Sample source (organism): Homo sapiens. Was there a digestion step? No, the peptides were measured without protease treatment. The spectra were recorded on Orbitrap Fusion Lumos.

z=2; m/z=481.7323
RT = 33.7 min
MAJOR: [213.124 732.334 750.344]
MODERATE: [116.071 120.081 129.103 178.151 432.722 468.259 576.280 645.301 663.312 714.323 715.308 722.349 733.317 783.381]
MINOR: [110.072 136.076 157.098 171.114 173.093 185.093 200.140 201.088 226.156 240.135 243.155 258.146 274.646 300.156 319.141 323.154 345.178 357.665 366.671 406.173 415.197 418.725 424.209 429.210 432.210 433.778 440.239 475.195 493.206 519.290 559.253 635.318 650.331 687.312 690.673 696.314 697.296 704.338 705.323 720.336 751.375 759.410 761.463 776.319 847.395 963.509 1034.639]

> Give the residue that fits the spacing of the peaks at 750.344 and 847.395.
Taking the difference yields 97.051, in agreement with proline (P), residue mass 97.053.

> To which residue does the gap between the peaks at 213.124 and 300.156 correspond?
Subtraction gives 87.032, which matches the residue mass of serine (S) (87.032).

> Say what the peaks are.
116.071  y1
213.124  y2
300.156  y3
705.323  y7
258.146  b2
429.210  b4
576.280  b5
663.312  b6
750.344  b7
847.395  b8
687.312  y7-H2O
240.135  b2-H2O
559.253  b5-NH3
645.301  b6-H2O
323.154  b6-H2O^2+
732.334  b7-H2O
733.317  b7-NH3
366.671  b7-H2O^2+
415.197  b8-H2O^2+
635.318  a6
722.349  a7
157.098  int. SP-CO
185.093  int. SP
319.141  int. NGF
406.173  int. NGFS
120.081  immonium F

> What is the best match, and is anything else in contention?
KENGFSSPP, 99%

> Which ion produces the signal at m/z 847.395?
m/z 847.395 is identified as b8, representing the first 8 residues (KENGFSSP), charge 1+.

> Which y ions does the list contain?
y1, y2, y3 and y7.